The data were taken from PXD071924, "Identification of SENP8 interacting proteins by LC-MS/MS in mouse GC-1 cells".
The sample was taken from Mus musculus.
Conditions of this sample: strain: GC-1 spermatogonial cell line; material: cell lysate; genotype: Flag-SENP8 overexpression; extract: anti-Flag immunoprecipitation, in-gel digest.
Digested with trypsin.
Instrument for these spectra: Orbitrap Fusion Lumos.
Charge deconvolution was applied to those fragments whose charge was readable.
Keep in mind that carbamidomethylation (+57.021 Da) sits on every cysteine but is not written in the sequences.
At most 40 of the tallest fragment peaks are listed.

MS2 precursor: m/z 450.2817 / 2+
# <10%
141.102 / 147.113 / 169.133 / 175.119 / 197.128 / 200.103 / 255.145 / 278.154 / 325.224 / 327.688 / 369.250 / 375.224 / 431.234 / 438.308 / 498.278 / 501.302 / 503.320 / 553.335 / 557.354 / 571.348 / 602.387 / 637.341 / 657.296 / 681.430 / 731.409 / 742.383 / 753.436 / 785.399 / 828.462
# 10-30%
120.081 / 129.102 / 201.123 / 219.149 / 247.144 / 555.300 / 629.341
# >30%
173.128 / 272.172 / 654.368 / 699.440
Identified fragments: y_1-H2O 129.102 | y_1 147.113 | internal VP-CO 169.133 | a_2 173.128 | internal VP 197.128 | b_2 201.123 | internal PVK 325.224 | y_3 375.224 | internal PVKI 438.308 | y_4 503.320 | internal PVKID 553.335 | y_5 602.387 | y_6-H2O 681.430 | y_6 699.440
Best match: TVPVKIDK 99%
Modifications: none; Elemental formula: C41H74N10O12; Error: +0.1 ppm; Bond coverage: 5 of 7; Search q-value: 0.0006; Protein match: Signal recognition particle subunit SRP68 (Srp68, Q8BMA6); Protein positions: 301-308; Organism: Mus musculus; Measured neutral mass: 898.549 Da; Order not shown by the fragments: T1-V2, I6-D7